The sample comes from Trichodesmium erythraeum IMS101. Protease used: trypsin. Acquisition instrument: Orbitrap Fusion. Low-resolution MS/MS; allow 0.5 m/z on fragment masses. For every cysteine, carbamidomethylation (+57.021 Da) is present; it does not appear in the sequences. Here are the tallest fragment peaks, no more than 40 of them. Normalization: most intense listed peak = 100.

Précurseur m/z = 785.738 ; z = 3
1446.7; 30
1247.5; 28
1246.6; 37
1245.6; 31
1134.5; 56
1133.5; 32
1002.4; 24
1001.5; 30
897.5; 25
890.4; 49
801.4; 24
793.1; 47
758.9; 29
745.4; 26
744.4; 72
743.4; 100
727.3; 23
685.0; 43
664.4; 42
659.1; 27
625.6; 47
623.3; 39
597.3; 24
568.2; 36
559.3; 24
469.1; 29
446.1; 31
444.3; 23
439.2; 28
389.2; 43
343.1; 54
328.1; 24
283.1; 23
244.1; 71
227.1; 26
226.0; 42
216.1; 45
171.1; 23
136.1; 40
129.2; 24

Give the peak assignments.
129.2: y1-H2O or y2-H2O^2; 136.1: imm(Y); 216.1: a2; 226.0: b2-H2O; 244.1: b2; 343.1: b3; 389.2: y3; 444.3: b4; 559.3: y5; 743.4: y7; 801.4: y15^2; 890.4: y8; 1001.5: y9-NH3; 1002.4: y9-NH3 isotope; 1133.5: y10; 1246.6: y11; 1247.5: y11 isotope

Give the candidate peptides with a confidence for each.
1. NEVTFYGVAQIDQFPSGINKK (very strong)